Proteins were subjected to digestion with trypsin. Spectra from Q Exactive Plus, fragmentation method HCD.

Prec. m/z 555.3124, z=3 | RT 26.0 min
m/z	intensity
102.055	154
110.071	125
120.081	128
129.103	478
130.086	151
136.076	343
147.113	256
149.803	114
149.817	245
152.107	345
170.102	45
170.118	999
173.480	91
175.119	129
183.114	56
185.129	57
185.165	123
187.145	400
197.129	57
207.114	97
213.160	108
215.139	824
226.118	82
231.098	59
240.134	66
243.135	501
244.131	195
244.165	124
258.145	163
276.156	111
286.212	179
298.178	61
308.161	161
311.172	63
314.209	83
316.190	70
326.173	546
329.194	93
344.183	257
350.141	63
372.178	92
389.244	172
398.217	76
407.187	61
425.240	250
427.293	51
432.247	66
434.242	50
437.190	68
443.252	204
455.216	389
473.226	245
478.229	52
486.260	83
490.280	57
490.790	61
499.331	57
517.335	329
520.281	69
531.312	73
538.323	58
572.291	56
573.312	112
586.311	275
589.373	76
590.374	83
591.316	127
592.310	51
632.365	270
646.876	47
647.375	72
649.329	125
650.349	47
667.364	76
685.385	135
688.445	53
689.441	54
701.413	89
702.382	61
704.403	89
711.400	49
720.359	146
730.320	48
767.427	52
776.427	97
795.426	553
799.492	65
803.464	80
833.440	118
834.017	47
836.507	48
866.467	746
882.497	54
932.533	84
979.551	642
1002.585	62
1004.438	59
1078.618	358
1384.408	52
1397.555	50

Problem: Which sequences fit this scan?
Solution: LEEK(hib)VLAYDKLEK
Confidence: 0.90

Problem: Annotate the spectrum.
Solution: [(215.139, "a2"), (866.467, "y7"), (979.551, "y8"), (795.426, "y6"), (243.135, "b2"), (129.103, "y1-H2O"), (455.216, "internal-EEK(hib)-H2O"), (1078.618, "y9"), (136.076, "Imm-Y"), (517.335, "y4"), (586.311, "b4"), (632.365, "y5"), (344.183, "a3"), (147.113, "y1"), (425.240, "internal-EK(hib)V-H2O"), (473.226, "internal-EEK(hib)"), (443.252, "internal-EK(hib)V"), (244.131, "internal-DK"), (286.212, "internal-K(hib)V-CO"), (389.244, "y3"), (258.145, "y2-H2O"), (102.055, "Imm-E"), (130.086, "y1-NH3"), (685.385, "b5"), (185.165, "internal-VL-CO"), (276.156, "y2"), (213.160, "internal-VL"), (372.178, "b3"), (486.260, "internal-DKLE"), (314.209, "internal-K(hib)V"), (398.217, "y6²⁺"), (667.364, "b5-H2O"), (647.375, "y10²⁺+i"), (520.281, "internal-YDKL"), (499.331, "y4-H2O"), (490.280, "y8²⁺"), (185.129, "internal-LA"), (572.291, "internal-EEK(hib)V"), (478.229, "internal-AYDK"), (427.293, "internal-K(hib)VL"), (711.400, "y11²⁺"), (646.876, "y10²⁺")]

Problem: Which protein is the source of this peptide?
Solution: Myosin-10 (Myh10, Q61879), residues 1408 to 1420.

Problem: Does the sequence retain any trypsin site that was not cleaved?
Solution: missed=1; after K10.

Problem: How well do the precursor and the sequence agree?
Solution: Theory gives m/z 555.3099; the error is then +4.4 ppm.

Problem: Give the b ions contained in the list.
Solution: b2, b3, b4 and b5.